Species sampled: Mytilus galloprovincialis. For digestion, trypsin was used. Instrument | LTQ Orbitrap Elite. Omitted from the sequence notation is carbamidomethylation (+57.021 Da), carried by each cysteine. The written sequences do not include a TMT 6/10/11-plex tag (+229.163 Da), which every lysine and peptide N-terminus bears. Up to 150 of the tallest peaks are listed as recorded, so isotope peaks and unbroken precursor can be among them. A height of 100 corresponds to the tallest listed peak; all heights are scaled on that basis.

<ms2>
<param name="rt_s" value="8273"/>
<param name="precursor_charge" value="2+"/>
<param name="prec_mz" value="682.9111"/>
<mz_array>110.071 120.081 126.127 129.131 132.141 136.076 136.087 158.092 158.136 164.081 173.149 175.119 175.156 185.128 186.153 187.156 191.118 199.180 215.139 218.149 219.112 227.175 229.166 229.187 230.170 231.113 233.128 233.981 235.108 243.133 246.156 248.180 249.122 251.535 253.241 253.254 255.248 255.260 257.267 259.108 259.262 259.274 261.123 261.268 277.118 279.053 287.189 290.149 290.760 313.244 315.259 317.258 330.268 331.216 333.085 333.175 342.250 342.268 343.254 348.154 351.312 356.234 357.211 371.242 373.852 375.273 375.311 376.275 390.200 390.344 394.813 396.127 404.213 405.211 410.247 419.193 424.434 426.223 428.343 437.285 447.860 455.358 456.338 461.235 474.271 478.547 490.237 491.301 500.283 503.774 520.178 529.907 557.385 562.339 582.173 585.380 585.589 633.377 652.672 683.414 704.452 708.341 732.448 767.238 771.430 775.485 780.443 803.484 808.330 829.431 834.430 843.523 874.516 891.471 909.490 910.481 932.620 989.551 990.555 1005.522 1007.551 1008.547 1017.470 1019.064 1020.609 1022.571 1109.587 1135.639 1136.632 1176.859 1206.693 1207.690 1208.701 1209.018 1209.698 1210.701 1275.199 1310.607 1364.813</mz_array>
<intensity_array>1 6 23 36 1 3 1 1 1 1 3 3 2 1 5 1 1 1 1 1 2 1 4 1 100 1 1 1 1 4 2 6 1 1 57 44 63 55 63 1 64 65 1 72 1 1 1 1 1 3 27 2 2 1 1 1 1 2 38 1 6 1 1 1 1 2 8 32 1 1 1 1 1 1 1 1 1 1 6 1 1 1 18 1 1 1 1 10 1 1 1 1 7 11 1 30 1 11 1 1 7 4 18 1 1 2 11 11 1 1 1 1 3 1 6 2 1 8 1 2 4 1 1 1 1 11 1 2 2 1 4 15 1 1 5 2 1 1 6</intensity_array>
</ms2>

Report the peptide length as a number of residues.
Number of residues: 8.

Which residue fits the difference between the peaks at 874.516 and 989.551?
The spacing of 115.035 matches aspartate (D), whose residue mass is 115.027.

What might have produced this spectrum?
LLEFAADK (confidence 0.99)

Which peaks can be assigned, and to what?
376.275 [y1 +K]; 491.301 [y2 +D]; 562.339 [y3 +A]; 633.377 [y4 +A]; 780.443 [y5 +F]; 909.490 [y6 +E]; 1022.571 [y7 +L]; 343.254 [b1 +L]; 456.338 [b2 +L]; 585.380 [b3 +E]; 732.448 [b4 +F]; 803.484 [b5 +A]; 874.516 [b6 +A]; 989.551 [b7 +D]; 474.271 [y2-NH3]; 891.471 [y6-H2O]; 315.259 [a1]; 428.343 [a2]; 557.385 [a3]; 704.452 [a4]; 775.485 [a5]; 1364.813 [precursor]; 290.149 [internal-FAA]; 348.154 [internal-EFA]; 390.200 [internal-LEF]; 419.193 [internal-EFAA]; 120.081 [immonium F]; 230.170 [whole tag]; 126.127 [reporter]; 129.131 [reporter]; 990.555 [b7 isotope]

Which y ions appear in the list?
y1, y2, y3, y4, y5, y6 and y7.